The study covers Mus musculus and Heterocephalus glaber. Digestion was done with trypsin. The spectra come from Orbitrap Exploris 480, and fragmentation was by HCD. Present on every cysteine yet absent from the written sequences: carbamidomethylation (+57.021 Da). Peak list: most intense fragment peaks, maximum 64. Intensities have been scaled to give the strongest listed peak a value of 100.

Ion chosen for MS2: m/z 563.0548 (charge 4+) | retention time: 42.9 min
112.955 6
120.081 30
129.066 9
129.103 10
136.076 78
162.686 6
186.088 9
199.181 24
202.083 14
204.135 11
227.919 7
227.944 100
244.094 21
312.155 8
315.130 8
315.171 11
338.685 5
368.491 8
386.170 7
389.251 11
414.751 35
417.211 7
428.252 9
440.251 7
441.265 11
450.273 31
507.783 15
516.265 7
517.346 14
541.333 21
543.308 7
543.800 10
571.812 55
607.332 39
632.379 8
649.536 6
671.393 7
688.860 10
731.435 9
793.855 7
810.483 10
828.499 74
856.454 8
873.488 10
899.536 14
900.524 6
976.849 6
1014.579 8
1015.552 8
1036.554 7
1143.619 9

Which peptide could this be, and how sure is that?
LLSNLFANYAGADAPVDKGKGK (high, 99%)

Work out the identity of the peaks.
immonium Y (136.076); y8 (828.499); y12^2+ (571.812); y13^2+ (607.332); y8^2+ (414.751); y9^2+ (450.273); immonium F (120.081); a2 (199.181); b5 (541.333); GAD internal (244.094); y10^2+ (507.783); y5 (517.346); y9 (899.536); SN internal (202.083); y9-18^2+ (441.265); y2 (204.135); y4 (389.251); y8-18 (810.483); y1-18 (129.103); y14^2+ (688.860); b8 (873.488); y7 (731.435); AN internal (186.088); AG internal (129.066); b4 (428.252); AGAD internal (315.130); y6 (632.379); b8-17 (856.454); PVD internal (312.155); b9 (1036.554); PVDK internal (440.251); y11^2+ (543.308)

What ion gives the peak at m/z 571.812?
Ion y12^2+ is the peak at m/z 571.812: the last 12 residues (GADAPVDKGKGK), charge 2+.

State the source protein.
Myosin-6 (GW7_06150, G5ASL9, Heterocephalus glaber), residues 609 to 630.